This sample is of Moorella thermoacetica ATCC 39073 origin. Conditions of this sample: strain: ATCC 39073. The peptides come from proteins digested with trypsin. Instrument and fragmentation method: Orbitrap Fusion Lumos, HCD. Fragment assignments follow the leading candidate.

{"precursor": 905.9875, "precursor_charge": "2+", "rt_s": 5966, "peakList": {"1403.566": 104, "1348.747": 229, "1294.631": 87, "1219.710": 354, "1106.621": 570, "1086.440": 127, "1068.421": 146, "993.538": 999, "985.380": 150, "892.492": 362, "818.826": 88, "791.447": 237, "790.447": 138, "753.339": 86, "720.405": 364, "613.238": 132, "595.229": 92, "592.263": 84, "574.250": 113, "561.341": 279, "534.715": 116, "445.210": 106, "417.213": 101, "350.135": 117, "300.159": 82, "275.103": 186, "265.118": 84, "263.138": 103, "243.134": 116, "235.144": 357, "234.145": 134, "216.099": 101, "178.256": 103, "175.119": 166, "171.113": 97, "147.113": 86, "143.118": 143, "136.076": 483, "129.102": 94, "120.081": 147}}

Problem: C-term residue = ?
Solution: It is arginine (R).

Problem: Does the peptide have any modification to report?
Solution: The answer is no.

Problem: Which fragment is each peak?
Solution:
175.119  y1
720.405  y6
791.447  y7
892.492  y8
993.538  y9
1106.621  y10
1219.710  y11
1348.747  y12
350.135  b3
592.263  b5
275.103  b2-H2O
445.210  b4-H2O
574.250  b5-H2O
265.118  a2
143.118  internal-GL-CO
171.113  internal-GL
235.144  internal-VY-CO
243.134  internal-LE
263.138  internal-VY
136.076  immonium Y

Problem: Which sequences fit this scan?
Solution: EYGLELITTAPSVVYR (prob. 0.99)

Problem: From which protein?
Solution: Elongation factor 4 (lepA, Q2RKX8), residues 362 to 377 (not unique: other genes encoding it, 1).

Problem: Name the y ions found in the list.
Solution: y1, y6, y7, y8, y9, y10, y11 and y12.

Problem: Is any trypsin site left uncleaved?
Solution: Count: 0.

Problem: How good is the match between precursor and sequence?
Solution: We calculate m/z 905.9829, so the error is +5.1 ppm.